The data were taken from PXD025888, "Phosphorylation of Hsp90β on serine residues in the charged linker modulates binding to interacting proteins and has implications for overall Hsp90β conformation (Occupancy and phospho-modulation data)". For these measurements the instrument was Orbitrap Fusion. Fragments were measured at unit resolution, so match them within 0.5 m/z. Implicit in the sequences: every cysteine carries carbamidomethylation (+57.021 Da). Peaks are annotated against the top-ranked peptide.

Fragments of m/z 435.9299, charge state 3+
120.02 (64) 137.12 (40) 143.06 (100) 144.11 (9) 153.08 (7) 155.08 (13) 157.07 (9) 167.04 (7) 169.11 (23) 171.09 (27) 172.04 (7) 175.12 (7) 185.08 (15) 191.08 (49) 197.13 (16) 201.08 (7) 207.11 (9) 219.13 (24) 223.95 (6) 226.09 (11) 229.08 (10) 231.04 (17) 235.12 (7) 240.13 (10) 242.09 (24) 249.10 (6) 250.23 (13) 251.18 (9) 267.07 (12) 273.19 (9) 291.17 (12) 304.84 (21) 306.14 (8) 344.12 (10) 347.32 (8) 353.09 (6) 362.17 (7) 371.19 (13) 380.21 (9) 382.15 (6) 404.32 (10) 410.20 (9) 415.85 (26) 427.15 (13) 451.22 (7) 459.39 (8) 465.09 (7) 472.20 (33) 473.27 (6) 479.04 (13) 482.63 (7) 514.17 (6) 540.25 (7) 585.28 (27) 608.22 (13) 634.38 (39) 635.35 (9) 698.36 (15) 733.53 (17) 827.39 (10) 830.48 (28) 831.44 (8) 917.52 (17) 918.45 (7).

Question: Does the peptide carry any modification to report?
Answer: Yes, record a heavy SILAC label on K11 and a heavy SILAC label on K12.

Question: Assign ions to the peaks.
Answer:
155.08,y_1
291.17,y_2
404.32,y_3
634.38,y_5
733.53,y_6
830.48,y_7
415.85,y_7^2
917.52,y_8
459.39,y_8^2
171.09,b_2
242.09,b_3
137.12,y_1-H2O
273.19,y_2-H2O
153.08,b_2-H2O
371.19,b_4-H2O
143.06,a_2
120.02,F immonium
635.35,y_5 M+1
831.44,y_7 M+1
918.45,y_8 M+1

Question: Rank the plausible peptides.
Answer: AVAFSPVTELK[+8.0142]K[+8.0142] (confidence 0.99)

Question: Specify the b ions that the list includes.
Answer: b2 and b3.

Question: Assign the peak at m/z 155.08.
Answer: At m/z 155.08 the ion is y_1, which denotes the last residue (K), charge 1+.